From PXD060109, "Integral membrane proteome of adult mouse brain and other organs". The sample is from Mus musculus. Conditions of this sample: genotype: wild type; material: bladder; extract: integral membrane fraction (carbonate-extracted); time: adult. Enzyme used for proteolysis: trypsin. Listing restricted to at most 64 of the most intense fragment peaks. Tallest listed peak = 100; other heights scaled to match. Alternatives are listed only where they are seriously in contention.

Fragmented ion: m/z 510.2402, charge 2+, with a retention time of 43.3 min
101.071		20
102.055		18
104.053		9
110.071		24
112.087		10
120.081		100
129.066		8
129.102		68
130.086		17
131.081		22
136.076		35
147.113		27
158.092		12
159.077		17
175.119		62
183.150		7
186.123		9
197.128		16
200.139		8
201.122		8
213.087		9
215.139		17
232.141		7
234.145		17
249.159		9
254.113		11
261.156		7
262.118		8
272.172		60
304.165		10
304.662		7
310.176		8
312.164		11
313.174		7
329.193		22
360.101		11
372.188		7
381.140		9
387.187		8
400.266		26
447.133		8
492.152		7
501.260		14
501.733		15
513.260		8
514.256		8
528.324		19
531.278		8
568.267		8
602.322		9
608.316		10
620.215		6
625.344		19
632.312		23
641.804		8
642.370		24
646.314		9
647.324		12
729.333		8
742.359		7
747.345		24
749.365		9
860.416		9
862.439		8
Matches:
- C(pyrocam)SFNQKPR, 70%
Peak assignments: 175.119 [y1]; 272.172 [y2]; 400.266 [y3]; 528.324 [y4]; 642.370 [y5]; 492.152 [b4]; 620.215 [b5]; 158.092 [y1-NH3]; 625.344 [y5-NH3]; 313.174 [y5-NH3++]; 360.101 [b3-H2O]; 501.733 [prec-NH3++]; 101.071 [Imm-Q]; 112.087 [Imm-R-NH3]; 120.081 [Imm-F]